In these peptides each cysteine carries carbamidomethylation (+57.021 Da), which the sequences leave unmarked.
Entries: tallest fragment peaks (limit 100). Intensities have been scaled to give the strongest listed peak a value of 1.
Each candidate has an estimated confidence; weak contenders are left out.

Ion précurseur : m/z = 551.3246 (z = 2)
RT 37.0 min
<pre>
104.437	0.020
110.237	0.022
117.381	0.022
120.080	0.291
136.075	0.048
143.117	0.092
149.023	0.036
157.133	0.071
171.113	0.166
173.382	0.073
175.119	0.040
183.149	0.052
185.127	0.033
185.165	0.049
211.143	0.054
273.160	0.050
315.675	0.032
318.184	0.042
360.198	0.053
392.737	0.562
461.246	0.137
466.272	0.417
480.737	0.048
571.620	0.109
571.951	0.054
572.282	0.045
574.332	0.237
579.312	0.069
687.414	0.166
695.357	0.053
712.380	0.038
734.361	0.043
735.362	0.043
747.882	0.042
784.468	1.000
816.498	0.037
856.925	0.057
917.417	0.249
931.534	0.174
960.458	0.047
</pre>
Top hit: [Acetyl]-KFHTKTGLK (possible)
Measured neutral mass: 1100.635 Da
Assignments:
imm F 120.080
a1 143.117
b1 171.113
b2 318.184
y7 2+ 392.737
y8 2+ 466.272
y7 784.468
y8 931.534

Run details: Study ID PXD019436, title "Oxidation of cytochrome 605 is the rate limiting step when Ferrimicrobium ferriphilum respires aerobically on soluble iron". Source organism: Ferrimicrobium acidiphilum DSM 19497. Cleaved with trypsin. Measured on Orbitrap Fusion (HCD).